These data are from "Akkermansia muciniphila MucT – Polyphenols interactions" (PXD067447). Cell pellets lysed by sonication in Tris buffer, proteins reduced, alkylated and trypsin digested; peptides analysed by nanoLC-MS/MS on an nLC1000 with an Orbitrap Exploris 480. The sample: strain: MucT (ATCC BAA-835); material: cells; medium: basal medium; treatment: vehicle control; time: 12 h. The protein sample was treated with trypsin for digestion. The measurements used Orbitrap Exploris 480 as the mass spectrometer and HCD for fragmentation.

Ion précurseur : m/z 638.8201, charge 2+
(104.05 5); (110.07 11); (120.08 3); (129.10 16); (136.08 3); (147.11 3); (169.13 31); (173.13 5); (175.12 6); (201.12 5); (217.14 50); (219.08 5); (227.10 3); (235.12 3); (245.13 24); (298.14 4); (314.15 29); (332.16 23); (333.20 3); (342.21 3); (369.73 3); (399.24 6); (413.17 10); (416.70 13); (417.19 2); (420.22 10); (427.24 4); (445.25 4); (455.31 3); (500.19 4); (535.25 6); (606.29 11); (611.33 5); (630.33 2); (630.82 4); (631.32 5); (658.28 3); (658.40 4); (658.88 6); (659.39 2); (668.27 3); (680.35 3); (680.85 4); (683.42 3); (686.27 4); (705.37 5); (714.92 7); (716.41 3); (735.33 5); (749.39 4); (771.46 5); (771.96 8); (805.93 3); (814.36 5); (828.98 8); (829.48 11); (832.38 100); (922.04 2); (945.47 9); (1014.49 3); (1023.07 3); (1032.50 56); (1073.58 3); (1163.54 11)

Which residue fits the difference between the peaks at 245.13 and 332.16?
Observed difference: 87.03. Matching residue: serine (S). Residue mass: 87.03.

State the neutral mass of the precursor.
Result 1275.626 Da; calc: (m/z − 1.00728) × 2.

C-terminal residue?
Lysine, written K.

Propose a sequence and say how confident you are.
- IMSLPEADSWK	fairly confident

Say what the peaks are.
147.11 is y1, 420.22 is y3, 535.25 is y4, 606.29 is y5, 735.33 is y6, 832.38 is y7, 416.70 is y7²⁺, 945.47 is y8, 1032.50 is y9, 1163.54 is y10, 245.13 is b2, 332.16 is b3, 445.25 is b4, 129.10 is y1-H2O, 1014.49 is y9-H2O, 314.15 is b3-H2O, 427.24 is b4-H2O, 217.14 is a2, 173.13 is internal SL-CO, 201.12 is internal SL, 219.08 is internal MS, 227.10 is internal PE, 298.14 is internal PEA, 413.17 is internal PEAD, 104.05 is immonium M